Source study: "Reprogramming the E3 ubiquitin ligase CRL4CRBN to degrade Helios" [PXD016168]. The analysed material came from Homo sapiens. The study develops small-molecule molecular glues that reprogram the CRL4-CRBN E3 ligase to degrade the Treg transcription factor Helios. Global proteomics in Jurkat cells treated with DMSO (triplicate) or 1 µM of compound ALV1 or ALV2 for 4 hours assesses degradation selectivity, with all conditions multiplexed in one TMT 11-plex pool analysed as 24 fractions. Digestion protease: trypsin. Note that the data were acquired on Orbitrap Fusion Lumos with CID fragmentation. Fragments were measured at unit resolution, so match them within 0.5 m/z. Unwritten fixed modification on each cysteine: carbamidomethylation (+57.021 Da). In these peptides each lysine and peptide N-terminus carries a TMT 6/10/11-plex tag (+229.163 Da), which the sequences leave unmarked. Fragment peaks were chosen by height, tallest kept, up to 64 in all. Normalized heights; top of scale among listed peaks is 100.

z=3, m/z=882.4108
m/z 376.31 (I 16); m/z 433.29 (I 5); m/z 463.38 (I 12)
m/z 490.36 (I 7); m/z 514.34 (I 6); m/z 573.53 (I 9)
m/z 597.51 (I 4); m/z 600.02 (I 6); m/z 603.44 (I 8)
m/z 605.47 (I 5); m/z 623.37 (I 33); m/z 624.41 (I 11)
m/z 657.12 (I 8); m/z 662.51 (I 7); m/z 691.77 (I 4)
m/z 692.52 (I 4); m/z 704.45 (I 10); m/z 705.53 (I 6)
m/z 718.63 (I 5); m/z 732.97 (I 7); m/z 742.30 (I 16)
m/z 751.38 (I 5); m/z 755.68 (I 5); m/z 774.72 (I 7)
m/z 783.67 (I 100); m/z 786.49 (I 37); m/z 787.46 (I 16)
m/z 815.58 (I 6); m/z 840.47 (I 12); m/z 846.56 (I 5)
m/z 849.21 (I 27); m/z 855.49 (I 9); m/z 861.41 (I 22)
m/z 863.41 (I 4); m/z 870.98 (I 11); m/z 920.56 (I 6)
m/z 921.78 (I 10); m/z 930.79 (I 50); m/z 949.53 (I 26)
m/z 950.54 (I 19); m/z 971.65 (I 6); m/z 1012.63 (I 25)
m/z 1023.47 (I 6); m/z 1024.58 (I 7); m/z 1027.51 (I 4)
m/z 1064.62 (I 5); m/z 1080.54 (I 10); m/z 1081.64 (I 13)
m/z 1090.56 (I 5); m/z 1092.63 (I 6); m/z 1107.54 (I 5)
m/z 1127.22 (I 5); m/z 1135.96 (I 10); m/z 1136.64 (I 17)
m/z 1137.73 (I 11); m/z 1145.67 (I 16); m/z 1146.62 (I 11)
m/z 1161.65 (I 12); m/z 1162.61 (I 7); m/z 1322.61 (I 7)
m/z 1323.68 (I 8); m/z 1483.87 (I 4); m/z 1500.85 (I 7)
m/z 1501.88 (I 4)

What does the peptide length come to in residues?
Residue count: 18.

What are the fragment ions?
mz,ion
376.31,y1 +K
463.38,y2 +S
623.37,y3 +C
786.49,y4 +Y
949.53,y5 +Y
1080.54,y6 +M
1323.68,y8 +NE
755.68,y10^2+ +GE
1023.47,b7
1136.64,b8 +L
597.51,b9^2+ +G
1322.61,b10 +E
783.67,b12^2+ +NE
849.21,b13^2+ +M
930.79,b14^2+ +Y
1135.96,b17^2+ +YCS
1090.56,y16-H2O^2+
624.41,y3 isotope
787.46,y4 isotope
950.54,y5 isotope
1137.73,b8 isotope

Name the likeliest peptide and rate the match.
AFTSEEELGENEMYYCSK
Confidence: 0.99